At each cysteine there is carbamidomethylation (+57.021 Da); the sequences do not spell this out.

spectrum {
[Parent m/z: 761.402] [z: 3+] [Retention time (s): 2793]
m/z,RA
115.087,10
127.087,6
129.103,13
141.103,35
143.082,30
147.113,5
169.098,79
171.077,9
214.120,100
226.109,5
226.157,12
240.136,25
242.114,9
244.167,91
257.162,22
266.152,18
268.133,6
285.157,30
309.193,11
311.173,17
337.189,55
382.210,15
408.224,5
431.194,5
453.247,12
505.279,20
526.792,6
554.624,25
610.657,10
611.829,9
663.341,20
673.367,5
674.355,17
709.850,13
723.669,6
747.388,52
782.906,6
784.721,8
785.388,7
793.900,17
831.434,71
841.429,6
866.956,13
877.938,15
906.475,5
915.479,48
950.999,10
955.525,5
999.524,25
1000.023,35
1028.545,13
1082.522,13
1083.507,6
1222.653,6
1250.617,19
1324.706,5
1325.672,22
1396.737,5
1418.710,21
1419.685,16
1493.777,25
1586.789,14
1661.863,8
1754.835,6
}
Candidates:
- AAAAPAPAPAPAPEAPKEPAFDPK, 99%
Chemical formula: C105H160N26O31; Calculated monoisotopic mass: 2281.1743 Da; Backbone bonds with an ion: 14 of 23; Protein match: Calglandulin (MYL4, A0A6J0U2I0); Location: 15-38; Observed mass: 2281.184 Da
What each peak is:
* 115.087 = a2
* 129.103 = y1-H2O
* 141.103 = internal-AP-CO
* 143.082 = b2
* 147.113 = y1
* 169.098 = internal-AP
* 214.120 = b3
* 226.157 = y2-H2O
* 240.136 = internal-AAP
* 244.167 = y2
* 257.162 = a4
* 266.152 = internal-PAP
* 285.157 = b4
* 311.173 = internal-AAAP
* 337.189 = internal-APAP
* 382.210 = b5
* 431.194 = internal-PAFD
* 453.247 = b6
* 505.279 = internal-PAPAPA
* 663.341 = y12++
* 674.355 = y6
* 747.388 = y14++
* 782.906 = y15++
* 785.388 = y7-H2O
* 831.434 = y16++
* 866.956 = y17++
* 906.475 = y18-H2O++
* 915.479 = y18++
* 950.999 = y19++
* 999.524 = y20++
* 1000.023 = y20++ isotope
* 1028.545 = y9
* 1325.672 = y12
* 1493.777 = y14
* 1661.863 = y16

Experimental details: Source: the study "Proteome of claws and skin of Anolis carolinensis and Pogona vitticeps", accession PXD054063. Species in the dataset: Anolis carolinensis and Pogona vitticeps. The study tests whether genes linked to claws (hair keratin homologs and epidermal differentiation complex genes EDYM1 and EDCCs) are expressed as proteins in lizard claws. Claws or claw-bearing toes and skin of the green anole and bearded dragon were compared by shotgun proteomics. Sample details: material: back skin. Proteolytic enzyme: trypsin. Peptides were fragmented with HCD and the spectra were recorded on Orbitrap Exploris 480.